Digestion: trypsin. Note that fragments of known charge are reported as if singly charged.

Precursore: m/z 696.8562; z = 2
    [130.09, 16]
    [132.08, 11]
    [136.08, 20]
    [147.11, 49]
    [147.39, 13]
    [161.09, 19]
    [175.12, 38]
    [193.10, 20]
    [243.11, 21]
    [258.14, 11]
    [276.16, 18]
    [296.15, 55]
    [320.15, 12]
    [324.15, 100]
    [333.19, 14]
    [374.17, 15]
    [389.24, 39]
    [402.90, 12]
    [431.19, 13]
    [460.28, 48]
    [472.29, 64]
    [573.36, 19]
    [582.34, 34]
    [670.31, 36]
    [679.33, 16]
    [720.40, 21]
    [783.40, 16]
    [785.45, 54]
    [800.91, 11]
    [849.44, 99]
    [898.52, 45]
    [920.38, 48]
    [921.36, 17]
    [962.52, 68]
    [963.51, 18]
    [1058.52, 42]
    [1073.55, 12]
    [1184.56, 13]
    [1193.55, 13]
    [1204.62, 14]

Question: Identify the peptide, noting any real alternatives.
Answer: TSNQLEM(ox)LALEK, probability 0.99

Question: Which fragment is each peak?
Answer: [(147.11, "y1"), (276.16, "y2"), (389.24, "y3"), (460.28, "y4"), (573.36, "y5"), (720.40, "y6"), (849.44, "y7"), (962.52, "y8"), (1204.62, "y10"), (431.19, "b4"), (130.09, "y1-17"), (258.14, "y2-18"), (785.45, "y7-64"), (898.52, "y8-64"), (1073.55, "y9-17"), (161.09, "a2")]

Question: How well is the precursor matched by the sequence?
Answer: A theoretical m/z of 696.8556 puts the error at +0.9 ppm.

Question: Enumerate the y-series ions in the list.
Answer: y1, y2, y3, y4, y5, y6, y7, y8 and y10.

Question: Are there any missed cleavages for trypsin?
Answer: It has none.